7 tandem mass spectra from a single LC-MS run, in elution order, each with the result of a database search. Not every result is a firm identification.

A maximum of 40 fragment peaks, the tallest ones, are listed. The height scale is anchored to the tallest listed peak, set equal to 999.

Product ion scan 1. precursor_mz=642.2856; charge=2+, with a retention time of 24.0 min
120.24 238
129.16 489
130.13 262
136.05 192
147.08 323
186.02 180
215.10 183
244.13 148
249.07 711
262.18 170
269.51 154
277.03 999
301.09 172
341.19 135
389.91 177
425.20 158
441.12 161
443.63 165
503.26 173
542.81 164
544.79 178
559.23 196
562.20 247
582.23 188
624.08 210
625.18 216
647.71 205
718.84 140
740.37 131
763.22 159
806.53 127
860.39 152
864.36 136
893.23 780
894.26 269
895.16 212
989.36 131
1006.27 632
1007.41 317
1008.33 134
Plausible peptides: {"FEISEDHYDK with an M+1 precursor": "99%"}
Formula: C57H79N13O21
Theoretical neutral mass: 1281.5513 Da
Fragment ions:
129.16	y1-H2O+
136.05	immonium Y
147.08	y1+
244.13	y2-H2O+
249.07	a2+
262.18	y2+
277.03	b2+
389.91	b3+
425.20	y3+
562.20	y4+
893.23	y7+
894.26	y7+ iso1
989.36	y8-NH3+
1006.27	y8+
1007.41	y8+ iso1

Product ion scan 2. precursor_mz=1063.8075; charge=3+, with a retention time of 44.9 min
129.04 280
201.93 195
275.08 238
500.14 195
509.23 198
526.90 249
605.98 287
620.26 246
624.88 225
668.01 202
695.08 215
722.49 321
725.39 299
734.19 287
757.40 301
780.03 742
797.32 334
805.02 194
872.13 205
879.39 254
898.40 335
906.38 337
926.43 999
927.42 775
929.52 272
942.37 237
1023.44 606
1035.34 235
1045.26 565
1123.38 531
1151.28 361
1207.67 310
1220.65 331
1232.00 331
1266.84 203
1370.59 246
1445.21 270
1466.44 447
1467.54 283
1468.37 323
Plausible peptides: {"NLDRLEGQPGNEQAAEPMDTAESEGEASSR with an M+1 precursor": "90%"}
Formula: C126H202N40O55S
Theoretical neutral mass: 3187.3960 Da
Fragment ions:
275.08	y5++
620.26	y12++
734.19	y14++
797.32	b15++
898.40	a8+
926.43	b8+
1023.44	b9+
1123.38	y11+
1466.44	y14+
1467.54	y14+ iso1

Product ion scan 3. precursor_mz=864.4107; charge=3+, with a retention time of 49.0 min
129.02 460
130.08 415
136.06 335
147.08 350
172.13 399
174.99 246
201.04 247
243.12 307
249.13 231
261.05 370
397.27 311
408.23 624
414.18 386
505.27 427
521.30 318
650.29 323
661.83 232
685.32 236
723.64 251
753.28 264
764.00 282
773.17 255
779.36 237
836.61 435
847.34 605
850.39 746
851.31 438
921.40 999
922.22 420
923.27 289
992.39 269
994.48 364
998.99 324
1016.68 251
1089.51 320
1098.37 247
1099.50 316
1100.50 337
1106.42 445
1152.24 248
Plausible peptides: {"GNLEKPASTEAN[Deamidated]GSQNAAAEELFNK": "70%", "GNLEKPASTEANGSQ[Deamidated]NAAAEELFNK": "20%", "GNLEKPASTEANGSQN[Deamidated]AAAEELFNK": "5%"}
Fragment ions (first sequence):
129.02	y1-H2O+
147.08	y1+
172.13	b2+
243.12	y2-H2O+
261.05	y2+
408.23	y3+
414.18	b4+
521.30	y4+
650.29	y5+
764.00	y22-H2O+++ or y22-NH3+++
779.36	y6+
847.34	y16++
850.39	y7+
851.31	y7+ iso1
921.40	y8+
922.22	y8+ iso1
992.39	y9+
1016.68	y20-H2O++
1089.51	y21++
1098.37	b11+
1106.42	y10+

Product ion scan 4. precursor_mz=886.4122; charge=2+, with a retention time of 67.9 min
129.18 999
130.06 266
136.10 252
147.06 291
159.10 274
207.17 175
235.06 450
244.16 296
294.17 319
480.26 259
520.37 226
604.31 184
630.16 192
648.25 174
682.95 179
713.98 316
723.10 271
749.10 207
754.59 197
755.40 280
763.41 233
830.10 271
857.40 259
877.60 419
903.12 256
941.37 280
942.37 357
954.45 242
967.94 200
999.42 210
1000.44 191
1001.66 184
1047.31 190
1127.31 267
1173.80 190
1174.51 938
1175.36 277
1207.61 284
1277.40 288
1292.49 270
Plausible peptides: {"AYLESHEAFNEWFK with an M+1 precursor": "99%"}
Formula: C84H111N19O24
Theoretical neutral mass: 1769.8049 Da
Fragment ions:
129.18	y1-H2O+
136.10	immonium Y
147.06	y1+
159.10	immonium W
207.17	a2+
235.06	b2+
294.17	y2+
480.26	y3+
604.31	y9++
648.25	y10++
941.37	y7+
1207.61	y9+

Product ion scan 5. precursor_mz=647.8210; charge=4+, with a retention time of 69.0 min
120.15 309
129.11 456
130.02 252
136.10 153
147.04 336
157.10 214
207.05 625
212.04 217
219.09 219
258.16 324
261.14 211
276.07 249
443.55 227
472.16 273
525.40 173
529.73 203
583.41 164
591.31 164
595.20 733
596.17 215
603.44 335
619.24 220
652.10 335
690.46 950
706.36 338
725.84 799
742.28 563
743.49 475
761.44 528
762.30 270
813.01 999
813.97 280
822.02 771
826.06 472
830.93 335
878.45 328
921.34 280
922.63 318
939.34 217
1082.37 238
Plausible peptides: {"SFSSVGTDHRDLLASSLAFGNYNK with an M+2 precursor": "90%"}
Formula: C113H172N32O38
Theoretical neutral mass: 2585.2510 Da
Fragment ions:
120.15	immonium F
129.11	y1-H2O+
136.10	immonium Y
147.04	y1+
207.05	a2+
261.14	y2+
525.40	b15+++
595.20	y5+
596.17	y5+ iso1
652.10	b12++
742.28	y6+
822.02	b16-H2O++
830.93	b16++
878.45	b17-H2O++
1082.37	y10-H2O+ or b21++

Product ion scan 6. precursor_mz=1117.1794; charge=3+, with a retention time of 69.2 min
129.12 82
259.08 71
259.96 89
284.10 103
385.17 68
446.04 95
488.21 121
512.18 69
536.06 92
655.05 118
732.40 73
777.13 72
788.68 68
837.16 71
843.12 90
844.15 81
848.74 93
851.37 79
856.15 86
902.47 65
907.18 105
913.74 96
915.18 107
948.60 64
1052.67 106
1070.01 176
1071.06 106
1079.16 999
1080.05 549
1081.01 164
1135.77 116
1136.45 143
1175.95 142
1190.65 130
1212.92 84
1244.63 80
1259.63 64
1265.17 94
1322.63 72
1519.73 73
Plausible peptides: {"SGN[Deamidated]ADVYENEIPGGQYTNLHFQAHSMGLGNK": "75%"}
Fragment ions:
259.96	b3+
446.04	b5+
488.21	y5+
777.13	y14++
837.16	b8+
843.12	y8+
848.74	b16++
1070.01	y20-H2O++
1079.16	y20++
1135.77	y21++
1322.63	b24++

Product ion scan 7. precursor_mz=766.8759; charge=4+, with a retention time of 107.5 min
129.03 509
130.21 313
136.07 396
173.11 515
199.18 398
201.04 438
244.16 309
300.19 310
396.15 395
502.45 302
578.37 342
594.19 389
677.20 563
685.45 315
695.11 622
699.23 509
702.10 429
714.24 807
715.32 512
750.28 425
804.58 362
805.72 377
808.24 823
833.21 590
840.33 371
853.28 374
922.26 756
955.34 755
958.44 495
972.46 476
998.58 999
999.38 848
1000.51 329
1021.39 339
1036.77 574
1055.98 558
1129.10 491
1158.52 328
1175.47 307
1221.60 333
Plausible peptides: {"HNQVESIFLSAIDLYGHQFC[Trioxidation]PDNLKK": "35%"}
Fragment ions:
129.03	y1-H2O+
136.07	immonium Y
502.45	y4+
578.37	b10++
695.11	b6+
714.24	y6+
805.72	y13++
808.24	b7+
955.34	b8+ or y16++
1055.98	y18++
1129.10	y19++

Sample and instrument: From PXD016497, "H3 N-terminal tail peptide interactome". Organism: Xenopus laevis. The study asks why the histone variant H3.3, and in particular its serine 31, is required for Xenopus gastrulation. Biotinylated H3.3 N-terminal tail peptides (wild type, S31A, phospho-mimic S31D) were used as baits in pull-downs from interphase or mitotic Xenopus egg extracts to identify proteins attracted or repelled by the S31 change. Experimental condition: material: egg extract; extract: biotinylated H3.3 N-terminal tail peptide pull-down, streptavidin beads. Protein digestion was performed with trypsin. Which instrument and fragmentation? Orbitrap Fusion and HCD. Fragment m/z values are accurate only to about 0.5.